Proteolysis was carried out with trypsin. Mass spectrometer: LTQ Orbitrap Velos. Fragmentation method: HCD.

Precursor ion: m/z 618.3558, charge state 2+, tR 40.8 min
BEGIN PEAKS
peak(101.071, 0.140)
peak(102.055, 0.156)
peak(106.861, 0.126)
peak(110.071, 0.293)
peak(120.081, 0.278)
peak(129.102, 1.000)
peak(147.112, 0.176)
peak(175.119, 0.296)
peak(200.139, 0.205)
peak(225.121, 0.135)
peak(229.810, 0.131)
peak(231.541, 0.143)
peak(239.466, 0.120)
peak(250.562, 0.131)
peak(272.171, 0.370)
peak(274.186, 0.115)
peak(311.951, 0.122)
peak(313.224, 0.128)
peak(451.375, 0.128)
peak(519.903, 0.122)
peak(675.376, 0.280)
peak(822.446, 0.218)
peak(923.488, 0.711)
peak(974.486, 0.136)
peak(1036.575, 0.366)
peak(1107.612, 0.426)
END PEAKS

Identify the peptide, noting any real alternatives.
KAITFLQSATR
How sure: near certain, 99%

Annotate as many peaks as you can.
[(101.07, "imm Q"), (120.08, "imm F"), (175.12, "y1"), (200.14, "b2"), (272.17, "b5-H2O²⁺"), (313.22, "b3"), (675.38, "y6"), (822.45, "y7"), (923.49, "y8"), (1036.58, "y9"), (1107.61, "y10")]

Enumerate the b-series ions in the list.
b2 and b3.

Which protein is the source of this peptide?
Replication factor C subunit 4 (RFC4, P35249), residues 240 to 250.